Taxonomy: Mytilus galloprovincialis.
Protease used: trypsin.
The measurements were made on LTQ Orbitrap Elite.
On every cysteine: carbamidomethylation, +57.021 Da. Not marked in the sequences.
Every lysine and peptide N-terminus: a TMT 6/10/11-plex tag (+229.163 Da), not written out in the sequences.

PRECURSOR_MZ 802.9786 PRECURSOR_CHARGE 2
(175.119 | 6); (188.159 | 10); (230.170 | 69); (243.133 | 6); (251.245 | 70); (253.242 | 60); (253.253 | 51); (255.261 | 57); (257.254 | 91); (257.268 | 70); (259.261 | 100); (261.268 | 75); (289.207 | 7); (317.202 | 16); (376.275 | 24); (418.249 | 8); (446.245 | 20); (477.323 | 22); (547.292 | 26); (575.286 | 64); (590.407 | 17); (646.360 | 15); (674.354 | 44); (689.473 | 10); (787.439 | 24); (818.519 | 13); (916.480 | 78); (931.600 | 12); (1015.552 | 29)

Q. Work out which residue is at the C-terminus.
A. Lysine, written K.

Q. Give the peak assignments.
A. 376.275: y1 +K, 477.323: y2 +T, 590.407: y3 +I, 689.473: y4 +V, 818.519: y5 +E, 931.600: y6 +I, 317.202: b1 +S, 446.245: b2 +E, 575.286: b3 +E, 674.354: b4 +V, 787.439: b5 +I, 916.480: b6 +E, 1015.552: b7 +V, 289.207: a1, 418.249: a2, 547.292: a3, 646.360: a4, 230.170: whole tag

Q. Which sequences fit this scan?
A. SEEVIEVITK - 99%